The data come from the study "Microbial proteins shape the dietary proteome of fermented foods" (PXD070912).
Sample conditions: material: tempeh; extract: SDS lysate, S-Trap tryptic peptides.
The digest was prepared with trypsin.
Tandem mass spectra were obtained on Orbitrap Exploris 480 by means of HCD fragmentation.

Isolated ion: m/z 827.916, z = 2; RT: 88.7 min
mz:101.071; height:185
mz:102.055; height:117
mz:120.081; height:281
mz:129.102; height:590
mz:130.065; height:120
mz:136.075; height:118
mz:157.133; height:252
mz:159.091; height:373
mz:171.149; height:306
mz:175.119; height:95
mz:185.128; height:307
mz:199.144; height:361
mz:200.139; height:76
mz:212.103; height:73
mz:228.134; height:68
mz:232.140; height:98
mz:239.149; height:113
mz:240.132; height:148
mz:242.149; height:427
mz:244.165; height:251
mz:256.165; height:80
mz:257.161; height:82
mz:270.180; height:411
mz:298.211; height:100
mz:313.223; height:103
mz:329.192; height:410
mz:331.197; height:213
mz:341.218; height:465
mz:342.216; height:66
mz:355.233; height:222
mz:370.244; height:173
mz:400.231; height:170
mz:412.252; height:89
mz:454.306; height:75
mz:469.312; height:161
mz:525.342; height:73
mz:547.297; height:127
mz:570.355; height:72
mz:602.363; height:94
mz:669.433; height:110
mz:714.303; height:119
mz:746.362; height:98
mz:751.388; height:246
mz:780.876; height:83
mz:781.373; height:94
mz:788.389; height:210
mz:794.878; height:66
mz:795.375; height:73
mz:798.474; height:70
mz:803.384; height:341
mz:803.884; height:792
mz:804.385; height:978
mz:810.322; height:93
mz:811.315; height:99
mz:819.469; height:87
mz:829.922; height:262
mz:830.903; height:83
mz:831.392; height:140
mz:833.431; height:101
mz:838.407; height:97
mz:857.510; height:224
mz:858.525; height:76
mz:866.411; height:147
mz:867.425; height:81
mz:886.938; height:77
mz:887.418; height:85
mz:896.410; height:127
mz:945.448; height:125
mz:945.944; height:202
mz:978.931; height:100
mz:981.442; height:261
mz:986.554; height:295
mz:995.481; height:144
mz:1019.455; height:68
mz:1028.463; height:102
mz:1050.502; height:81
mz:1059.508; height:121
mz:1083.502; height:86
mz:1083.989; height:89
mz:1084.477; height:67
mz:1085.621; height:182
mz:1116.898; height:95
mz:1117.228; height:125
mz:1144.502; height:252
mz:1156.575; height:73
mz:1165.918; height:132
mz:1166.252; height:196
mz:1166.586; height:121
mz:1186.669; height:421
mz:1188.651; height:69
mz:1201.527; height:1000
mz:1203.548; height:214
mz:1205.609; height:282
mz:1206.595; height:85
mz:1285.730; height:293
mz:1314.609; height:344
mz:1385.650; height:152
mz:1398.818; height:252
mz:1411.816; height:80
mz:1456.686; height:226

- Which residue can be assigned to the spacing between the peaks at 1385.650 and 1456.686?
  Subtraction gives 71.036, which matches the residue mass of alanine (A) (71.037).

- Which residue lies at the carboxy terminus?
  The residue is arginine (R).

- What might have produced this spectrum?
  1) VVAALGYDN(+0.98)GFFAPGR [near certain, 99%]

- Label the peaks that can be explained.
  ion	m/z
y1+	175.119
y2+	232.140
y3+	329.192
y4+	400.231
y5+	547.297
y7+	751.388
y8+	866.411
y9+	981.442
y10+	1144.502
y11+	1201.527
y12+	1314.609
y13+	1385.650
y14+	1456.686
b2+	199.144
b3+	270.180
b4+	341.218
b5+	454.306
b9-NH3+	887.418
a2+	171.149
a4+	313.223
internal VAA	242.149
internal AAL	256.165
internal VAAL	355.233
Imm-F	120.081
Imm-Y	136.075

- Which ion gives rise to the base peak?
  The m/z 1201.527 peak is y11+, meaning the last 11 residues (GYDNGFFAPGR), charge 1+.